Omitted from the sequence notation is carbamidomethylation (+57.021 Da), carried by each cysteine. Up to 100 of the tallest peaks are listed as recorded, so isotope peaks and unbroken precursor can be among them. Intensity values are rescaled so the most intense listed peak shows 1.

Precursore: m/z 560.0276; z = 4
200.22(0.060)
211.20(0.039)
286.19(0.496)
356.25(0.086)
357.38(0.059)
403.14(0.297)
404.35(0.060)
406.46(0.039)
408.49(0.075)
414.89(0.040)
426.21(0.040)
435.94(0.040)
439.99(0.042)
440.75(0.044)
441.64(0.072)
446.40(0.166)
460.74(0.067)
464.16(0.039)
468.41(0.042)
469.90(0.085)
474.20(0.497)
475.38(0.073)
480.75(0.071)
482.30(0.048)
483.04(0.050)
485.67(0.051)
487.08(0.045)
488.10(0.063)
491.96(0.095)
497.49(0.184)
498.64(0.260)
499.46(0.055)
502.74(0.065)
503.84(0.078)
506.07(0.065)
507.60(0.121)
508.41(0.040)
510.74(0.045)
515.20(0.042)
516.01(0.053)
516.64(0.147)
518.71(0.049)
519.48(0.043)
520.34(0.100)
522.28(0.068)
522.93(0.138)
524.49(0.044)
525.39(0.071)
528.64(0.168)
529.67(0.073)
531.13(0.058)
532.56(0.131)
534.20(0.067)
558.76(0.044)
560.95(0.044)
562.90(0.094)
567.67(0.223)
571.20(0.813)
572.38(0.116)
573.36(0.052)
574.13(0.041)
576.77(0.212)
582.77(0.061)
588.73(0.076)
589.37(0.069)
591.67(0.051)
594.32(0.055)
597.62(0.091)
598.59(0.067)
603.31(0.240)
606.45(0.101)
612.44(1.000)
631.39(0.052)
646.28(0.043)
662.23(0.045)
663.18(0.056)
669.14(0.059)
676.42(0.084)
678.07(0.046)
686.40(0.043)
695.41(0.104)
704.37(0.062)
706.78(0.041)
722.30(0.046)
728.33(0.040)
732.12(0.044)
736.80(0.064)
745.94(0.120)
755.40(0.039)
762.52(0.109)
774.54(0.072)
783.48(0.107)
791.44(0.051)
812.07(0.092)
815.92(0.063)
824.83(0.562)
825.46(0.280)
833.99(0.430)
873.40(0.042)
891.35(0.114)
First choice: RPELAHSHSHAPSTGTPAGGNR (99%)
Modifications: none
Calculated mass: 2236.0846 Da
Precursor error: -1.5 ppm
Bond coverage: 7 of 21
Protein match: Ubiquitin ligase-binding protein BUL1 (BUL1, P48524)
Location: 79-100
Matched peaks:
y4	403.14
y5	474.20
y6	571.20
y6++	286.19
y11++	507.60
b7	791.44
b10++	576.77
b15++	783.48
b16++	833.99
b13-H2O++	695.41
b14-H2O++	745.94
b16-H2O++	824.83
b11++ or b18+++	612.44
y5 M+1	475.38
y6 M+1	572.38

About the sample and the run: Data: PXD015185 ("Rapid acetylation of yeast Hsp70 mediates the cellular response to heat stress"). In terms of species, the sample is from Saccharomyces cerevisiae. The study asks whether the yeast Hsp70 chaperone Ssa1 is differentially post-translationally modified after heat shock. Ssa1 from unstressed and heat-shocked (37 °C, 30 min) cells was analysed by LC-MS/MS. Interactomes of acetylation-mimic (4Q) and non-acetylatable (4R) Ssa1 mutants were compared by 18O-labelling quantitative proteomics. The protein sample was treated with trypsin for digestion. Expect fragment mass errors of up to 0.5 m/z.